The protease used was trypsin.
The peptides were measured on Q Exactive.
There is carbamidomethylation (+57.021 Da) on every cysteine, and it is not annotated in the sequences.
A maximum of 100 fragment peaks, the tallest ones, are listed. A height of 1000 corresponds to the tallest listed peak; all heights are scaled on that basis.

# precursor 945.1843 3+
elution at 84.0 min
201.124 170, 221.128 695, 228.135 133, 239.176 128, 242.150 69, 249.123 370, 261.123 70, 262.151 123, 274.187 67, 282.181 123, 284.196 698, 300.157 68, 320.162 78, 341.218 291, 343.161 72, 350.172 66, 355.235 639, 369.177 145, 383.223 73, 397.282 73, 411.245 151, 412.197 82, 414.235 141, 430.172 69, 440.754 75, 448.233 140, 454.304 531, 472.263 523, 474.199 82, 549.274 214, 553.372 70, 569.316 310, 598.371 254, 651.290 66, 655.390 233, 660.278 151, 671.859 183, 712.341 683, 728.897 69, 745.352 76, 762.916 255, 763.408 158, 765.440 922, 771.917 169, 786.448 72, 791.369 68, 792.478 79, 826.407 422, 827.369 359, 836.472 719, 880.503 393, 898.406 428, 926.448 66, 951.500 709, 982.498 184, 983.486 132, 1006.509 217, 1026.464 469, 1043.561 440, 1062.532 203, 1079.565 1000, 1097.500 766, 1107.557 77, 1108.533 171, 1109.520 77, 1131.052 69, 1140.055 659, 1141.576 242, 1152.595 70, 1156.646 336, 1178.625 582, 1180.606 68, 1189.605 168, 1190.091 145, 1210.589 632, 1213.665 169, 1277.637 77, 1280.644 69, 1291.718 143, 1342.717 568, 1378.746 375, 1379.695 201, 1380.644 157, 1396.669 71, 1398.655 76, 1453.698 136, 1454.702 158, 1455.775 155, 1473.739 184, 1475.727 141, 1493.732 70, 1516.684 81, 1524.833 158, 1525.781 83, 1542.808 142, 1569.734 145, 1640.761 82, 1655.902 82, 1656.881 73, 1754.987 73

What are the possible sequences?
RLNTLGPGAYLGEISLVQDAPVSAHVR
Certainty: almost certain, 99%

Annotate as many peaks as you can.
y2	274.187
internal LGE	300.157
internal LVQ	341.218
internal VQD	343.161
y7^2	383.223
y3	411.245
b9^2	440.754
y5	569.316
b5	598.371
b6	655.390
b13^2	671.859
b15-H2O^2	762.916
b15-NH3^2	763.408
y7	765.440
b15^2	771.917
y8	836.472
b9	880.503
y9	951.500
b10	1043.561
y10-NH3	1062.532
y10	1079.565
b11	1156.646
y11	1178.625
b12	1213.665
y12	1291.718
b13	1342.717
y13	1378.746
b14	1455.775
b15-H2O	1524.833
b15-NH3	1525.781
b15	1542.808
b16	1655.902
b17	1754.987
Probable second peptide in the scan: AVIAVVPGWAVGGGHSLHVVCDMTIASK (3+, m/z 944.50): b3 284.196, b4 355.235, b5 454.304, b6 553.372